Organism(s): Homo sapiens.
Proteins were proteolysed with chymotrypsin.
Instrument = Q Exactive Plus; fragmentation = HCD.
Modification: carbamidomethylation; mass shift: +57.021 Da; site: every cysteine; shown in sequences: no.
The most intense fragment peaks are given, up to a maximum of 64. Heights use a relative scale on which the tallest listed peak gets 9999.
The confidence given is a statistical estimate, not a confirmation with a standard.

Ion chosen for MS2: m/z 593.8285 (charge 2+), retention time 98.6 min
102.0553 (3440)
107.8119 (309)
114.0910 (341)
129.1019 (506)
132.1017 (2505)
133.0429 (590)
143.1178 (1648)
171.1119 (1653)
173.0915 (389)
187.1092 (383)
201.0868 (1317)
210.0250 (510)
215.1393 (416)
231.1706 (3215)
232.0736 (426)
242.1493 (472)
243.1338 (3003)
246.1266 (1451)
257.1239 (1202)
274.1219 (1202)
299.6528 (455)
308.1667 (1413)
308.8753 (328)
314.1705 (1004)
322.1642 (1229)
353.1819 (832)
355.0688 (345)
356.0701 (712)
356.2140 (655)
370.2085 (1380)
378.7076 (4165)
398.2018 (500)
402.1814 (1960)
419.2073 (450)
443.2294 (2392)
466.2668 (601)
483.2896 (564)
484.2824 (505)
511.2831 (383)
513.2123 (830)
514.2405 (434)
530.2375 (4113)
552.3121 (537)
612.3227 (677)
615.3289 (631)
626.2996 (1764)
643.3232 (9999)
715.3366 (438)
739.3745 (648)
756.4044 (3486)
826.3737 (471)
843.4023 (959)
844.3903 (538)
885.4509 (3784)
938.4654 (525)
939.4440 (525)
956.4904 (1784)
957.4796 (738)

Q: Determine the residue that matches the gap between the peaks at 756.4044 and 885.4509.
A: For a gap of 129.0465, the match is glutamate (E), with residue mass 129.0426.

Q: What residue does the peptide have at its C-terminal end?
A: That is leucine or isoleucine (L/I).

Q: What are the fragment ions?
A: 643.3232 [b5] | 530.2375 [b4] | 885.4509 [b7] | 756.4044 [b6] | 102.0553 [imm. E] | 231.1706 [y2] | 243.1338 [internal-LE] | 132.1017 [y1] | 402.1814 [b3] | 956.4904 [b8] | 626.2996 [b5-NH3] | 171.1119 [internal-AV] | 143.1178 [internal-AV-CO] | 246.1266 [a2] | 370.2085 [internal-IQQ] | 201.0868 [internal-EA] | 257.1239 [internal-QQ] | 274.1219 [b2] | 314.1705 [internal-LEA] | 513.2123 [b4-NH3] | 739.3745 [b6-NH3] | 615.3289 [a5] | 133.0429 [a1] | 483.2896 [internal-IQQI] | 242.1493 [internal-IQ] | 215.1393 [internal-LE-CO] | 173.0915 [internal-EA-CO] | 114.0910 [y1-H2O]

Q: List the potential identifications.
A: CIQQILEAVL - confident

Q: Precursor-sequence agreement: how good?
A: Taking 593.8286 as the calculated m/z, the error equals -0.3 ppm.

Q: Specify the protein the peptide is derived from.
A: Calcium/calmodulin-dependent protein kinase type II subunit beta (CAMK2B, Q13554), residues 116 to 125 (other genes whose proteins hold it: 1).

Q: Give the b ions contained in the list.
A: b2, b3, b4, b5, b6, b7 and b8.

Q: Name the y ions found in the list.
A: y1 and y2.